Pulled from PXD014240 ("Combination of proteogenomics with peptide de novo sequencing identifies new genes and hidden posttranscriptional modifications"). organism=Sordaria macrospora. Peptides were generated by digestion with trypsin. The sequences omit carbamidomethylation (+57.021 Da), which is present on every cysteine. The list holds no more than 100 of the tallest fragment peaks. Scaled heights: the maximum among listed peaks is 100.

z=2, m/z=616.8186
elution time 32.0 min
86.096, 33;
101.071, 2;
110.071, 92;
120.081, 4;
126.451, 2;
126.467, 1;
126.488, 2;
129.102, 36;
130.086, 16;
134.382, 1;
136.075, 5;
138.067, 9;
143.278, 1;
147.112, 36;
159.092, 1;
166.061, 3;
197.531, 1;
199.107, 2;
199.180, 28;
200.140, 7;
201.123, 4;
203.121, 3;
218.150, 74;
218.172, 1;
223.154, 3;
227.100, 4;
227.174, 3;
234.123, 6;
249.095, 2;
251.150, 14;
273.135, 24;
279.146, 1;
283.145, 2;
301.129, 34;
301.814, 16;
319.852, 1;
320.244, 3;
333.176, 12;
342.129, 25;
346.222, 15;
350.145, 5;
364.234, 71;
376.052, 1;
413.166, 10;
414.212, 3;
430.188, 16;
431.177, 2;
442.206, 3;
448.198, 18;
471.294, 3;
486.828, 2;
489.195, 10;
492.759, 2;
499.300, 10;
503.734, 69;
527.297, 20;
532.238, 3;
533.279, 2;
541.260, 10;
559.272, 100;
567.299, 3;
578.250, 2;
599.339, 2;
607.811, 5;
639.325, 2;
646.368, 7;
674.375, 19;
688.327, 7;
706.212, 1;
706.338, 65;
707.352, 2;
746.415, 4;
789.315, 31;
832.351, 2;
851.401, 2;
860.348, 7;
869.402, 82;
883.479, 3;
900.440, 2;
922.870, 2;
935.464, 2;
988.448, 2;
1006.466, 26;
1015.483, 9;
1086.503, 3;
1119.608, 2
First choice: LLHYFPEDAK, 99%
Chemical formula: C59H85N13O16
Calculated mass: 1231.6237 Da
Share of listed intensity explained: 83%
Protein: Clavaminate synthase-like protein (SMACR_05800, A0A8S8ZLS0)
Position in protein: 197-206
Protein's organism: Sordaria macrospora
Interpreted peaks: 86.096 L/I immonium, 110.071 H immonium, 120.081 F immonium, 129.102 y1-H2O, 130.086 y1-NH3, 136.075 Y immonium, 147.112 y1, 199.107 PE-CO internal, 199.180 a2, 200.140 y2-H2O, 201.123 y2-NH3, 218.150 y2, 223.154 LH-CO internal, 227.100 PE internal, 227.174 b2, 251.150 LH internal, 273.135 HY-CO internal, 301.129 HY internal, 333.176 y3, 342.129 PED internal, 346.222 b3-H2O, 364.234 b3, 413.166 PEDA internal, 414.212 LHY internal, 448.198 HYF internal, 489.195 FPED internal, 499.300 a4, 503.734 y8^2, 527.297 b4, 541.260 y5-H2O, 559.272 y5, 607.811 p-H2O^2, 688.327 y6-H2O, 706.338 y6, 869.402 y7, 988.448 y8-H2O, 1006.466 y8, 1015.483 b8